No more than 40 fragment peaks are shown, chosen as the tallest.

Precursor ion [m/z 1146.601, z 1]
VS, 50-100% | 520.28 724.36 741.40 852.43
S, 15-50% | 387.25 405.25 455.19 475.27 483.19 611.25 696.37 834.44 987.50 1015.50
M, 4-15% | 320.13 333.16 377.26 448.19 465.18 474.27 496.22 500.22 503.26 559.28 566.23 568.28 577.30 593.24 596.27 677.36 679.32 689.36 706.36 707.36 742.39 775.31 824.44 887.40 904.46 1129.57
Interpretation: KLYDGFQYL (near certain)
Theoretical neutral mass: 1145.5757 Da
Cleavages seen: 6 of 8
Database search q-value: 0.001
Protein's organism: Homo sapiens
Precursor neutral mass: 1145.594 Da
Fragment assignments: 320.13 [internal-DGF]; 333.16 [internal-GFQ]; 377.26 [a3]; 405.25 [b3]; 448.19 [internal-DGFQ]; 483.19 [internal-YDGF]; 496.22 [internal-GFQY]; 503.26 [b4-NH3]; 520.28 [b4]; 559.28 [b5-H2O]; 577.30 [b5]; 696.37 [a6]; 706.36 [b6-H2O]; 707.36 [b6-NH3]; 724.36 [b6]; 824.44 [a7]; 834.44 [b7-H2O]; 852.43 [b7]; 887.40 [y7-H2O]; 987.50 [a8]; 1015.50 [b8]; 1129.57 [prec-NH3]

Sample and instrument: The sample comes from Homo sapiens. Sample conditions: material: pancreatic islets; clinical group: non-diabetic donor; treatment: none (untreated); extract: HLA class I-bound peptides (W6/32 immunoprecipitation). The peptides were not produced by a protease digestion step. MS/MS acquired on timsTOF SCP.